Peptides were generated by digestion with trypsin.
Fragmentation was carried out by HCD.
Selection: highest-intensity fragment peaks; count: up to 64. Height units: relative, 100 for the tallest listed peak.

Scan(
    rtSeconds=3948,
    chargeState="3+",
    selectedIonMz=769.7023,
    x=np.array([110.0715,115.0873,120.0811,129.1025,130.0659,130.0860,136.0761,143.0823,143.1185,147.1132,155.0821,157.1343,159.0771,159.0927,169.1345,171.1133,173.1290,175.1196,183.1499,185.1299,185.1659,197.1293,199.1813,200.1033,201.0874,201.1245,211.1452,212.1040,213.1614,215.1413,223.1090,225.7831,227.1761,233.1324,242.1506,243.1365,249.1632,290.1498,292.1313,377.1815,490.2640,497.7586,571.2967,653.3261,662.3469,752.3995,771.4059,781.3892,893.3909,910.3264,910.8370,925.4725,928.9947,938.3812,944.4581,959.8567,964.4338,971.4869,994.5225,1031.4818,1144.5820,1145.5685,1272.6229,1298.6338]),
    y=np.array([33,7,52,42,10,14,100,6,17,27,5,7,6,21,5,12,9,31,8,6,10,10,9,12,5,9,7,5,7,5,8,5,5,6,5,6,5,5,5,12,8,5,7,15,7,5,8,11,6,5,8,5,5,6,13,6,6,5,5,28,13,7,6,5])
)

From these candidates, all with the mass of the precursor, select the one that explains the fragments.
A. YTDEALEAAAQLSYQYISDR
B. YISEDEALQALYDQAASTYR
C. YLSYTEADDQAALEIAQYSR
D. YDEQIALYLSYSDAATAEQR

Selected: A, YTDEALEAAAQLSYQYISDR.

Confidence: 90%
Interpreted peaks: imm Y = 136.0761 | y1 = 175.1196 | y8 = 1031.4818 | y5 = 653.3261 | y7 = 944.4581 | y9 = 1144.5820 | y3 = 377.1815 | y6 = 781.3892 | y4 = 490.2640 | b9 = 964.4338 | b8 = 893.3909 | y10 = 1272.6229 | y2 = 290.1498